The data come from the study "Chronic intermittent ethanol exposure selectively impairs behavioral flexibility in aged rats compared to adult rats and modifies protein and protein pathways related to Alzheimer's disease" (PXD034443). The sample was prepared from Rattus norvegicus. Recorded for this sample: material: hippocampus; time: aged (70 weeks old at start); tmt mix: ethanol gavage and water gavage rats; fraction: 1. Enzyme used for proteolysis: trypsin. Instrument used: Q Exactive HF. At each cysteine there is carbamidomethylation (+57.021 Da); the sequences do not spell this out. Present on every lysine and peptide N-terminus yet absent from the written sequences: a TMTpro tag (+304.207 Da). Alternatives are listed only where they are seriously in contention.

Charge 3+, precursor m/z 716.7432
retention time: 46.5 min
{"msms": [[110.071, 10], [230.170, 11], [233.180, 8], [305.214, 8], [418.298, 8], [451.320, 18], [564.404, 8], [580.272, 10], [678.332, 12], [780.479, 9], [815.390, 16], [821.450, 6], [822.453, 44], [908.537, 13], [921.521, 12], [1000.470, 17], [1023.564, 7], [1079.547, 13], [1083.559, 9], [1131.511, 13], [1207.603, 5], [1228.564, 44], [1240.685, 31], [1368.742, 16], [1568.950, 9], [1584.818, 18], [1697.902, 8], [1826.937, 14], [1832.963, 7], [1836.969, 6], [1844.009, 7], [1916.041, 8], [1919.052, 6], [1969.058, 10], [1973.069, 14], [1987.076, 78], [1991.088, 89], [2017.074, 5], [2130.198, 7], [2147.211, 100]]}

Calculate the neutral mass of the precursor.
First m/z − 1.00728, then × 3: 2147.208 Da.

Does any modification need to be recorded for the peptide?
Modifications to report: none.

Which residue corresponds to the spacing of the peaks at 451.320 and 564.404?
Spacing 113.084 -> leucine or isoleucine (L/I), residue mass 113.084.

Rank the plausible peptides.
CDKLDQSEIK, 99%

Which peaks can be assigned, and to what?
1240.685 b5, 1584.818 b8, 451.320 y1, 1368.742 b6, 908.537 y5, 580.272 b2, 1568.950 y8, 780.479 y4, 1697.902 b9, 564.404 y2, 305.214 intact tag, 1023.564 y6

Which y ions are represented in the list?
y1, y2, y4, y5, y6 and y8.

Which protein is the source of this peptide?
Dedicator of cytokinesis 9 (Dock9, F1LSM8), residues 1289 to 1298.

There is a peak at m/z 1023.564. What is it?
The ion y6 gives the peak at m/z 1023.564; it corresponds to the last 6 residues (DQSEIK), charge 1+.